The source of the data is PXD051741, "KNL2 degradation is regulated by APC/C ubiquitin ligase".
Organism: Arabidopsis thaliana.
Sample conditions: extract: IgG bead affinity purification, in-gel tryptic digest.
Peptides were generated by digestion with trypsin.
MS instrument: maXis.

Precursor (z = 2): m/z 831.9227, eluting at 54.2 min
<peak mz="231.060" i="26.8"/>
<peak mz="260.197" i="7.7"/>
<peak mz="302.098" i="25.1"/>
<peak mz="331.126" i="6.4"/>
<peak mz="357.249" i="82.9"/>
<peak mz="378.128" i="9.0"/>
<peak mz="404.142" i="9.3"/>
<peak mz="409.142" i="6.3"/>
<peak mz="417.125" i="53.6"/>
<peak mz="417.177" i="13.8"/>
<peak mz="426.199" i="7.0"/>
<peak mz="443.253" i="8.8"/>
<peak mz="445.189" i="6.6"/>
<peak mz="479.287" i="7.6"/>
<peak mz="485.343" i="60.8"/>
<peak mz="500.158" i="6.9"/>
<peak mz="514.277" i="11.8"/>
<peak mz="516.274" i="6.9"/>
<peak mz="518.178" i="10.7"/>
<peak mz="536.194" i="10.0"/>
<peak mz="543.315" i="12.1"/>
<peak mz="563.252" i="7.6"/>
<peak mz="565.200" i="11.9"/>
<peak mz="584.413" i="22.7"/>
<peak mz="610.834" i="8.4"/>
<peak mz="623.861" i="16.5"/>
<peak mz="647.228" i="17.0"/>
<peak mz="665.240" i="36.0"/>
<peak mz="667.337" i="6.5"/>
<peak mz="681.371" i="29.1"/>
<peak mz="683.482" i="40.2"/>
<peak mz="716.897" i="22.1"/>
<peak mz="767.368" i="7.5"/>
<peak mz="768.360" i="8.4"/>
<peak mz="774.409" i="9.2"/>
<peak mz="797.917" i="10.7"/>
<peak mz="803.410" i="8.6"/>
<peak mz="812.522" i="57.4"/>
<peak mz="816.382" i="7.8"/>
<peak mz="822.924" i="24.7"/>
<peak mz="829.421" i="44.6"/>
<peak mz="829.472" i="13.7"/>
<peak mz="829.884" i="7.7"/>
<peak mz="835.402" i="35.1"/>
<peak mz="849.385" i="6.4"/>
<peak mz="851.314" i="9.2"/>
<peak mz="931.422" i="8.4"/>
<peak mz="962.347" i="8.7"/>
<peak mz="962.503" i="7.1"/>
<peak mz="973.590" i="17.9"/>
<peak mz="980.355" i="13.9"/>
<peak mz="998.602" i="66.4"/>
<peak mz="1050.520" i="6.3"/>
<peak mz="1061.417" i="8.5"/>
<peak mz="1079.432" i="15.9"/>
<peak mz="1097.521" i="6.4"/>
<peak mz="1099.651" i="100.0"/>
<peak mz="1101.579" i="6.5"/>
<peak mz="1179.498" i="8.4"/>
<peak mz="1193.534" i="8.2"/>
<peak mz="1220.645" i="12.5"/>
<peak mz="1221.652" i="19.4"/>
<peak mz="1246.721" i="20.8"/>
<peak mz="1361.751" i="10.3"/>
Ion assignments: 260.197: y_2 +LK, 357.249: y_3 +P, 485.343: y_4 +K, 584.413: y_5 +V, 683.482: y_6 +V, 812.522: y_7 +E, 998.602: y_8 +W, 1099.651: y_9 +T, 1246.721: y_10 +F, 623.861: y_10++, 1361.751: y_11 +D, 681.371: y_11++, 716.897: y_12++ +A, 774.409: y_13++ +D, 231.060: b_2 +DD, 302.098: b_3 +A, 417.125: b_4 +D, 665.240: b_6 +FT, 851.314: b_7 +W, 980.355: b_8 +E, 1079.432: b_9 +V, 647.228: b_6-H2O, 962.347: b_8-H2O, 1061.417: b_9-H2O, 822.924: precursor-H2O++, 417.177: TWE internal
Likeliest peptide: DDADFTWEVVKPLK
Confidence: 99%
Modifications: none
Theoretical neutral mass: 1661.8301 Da
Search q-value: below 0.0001
Stretches of unproven order: L13-K14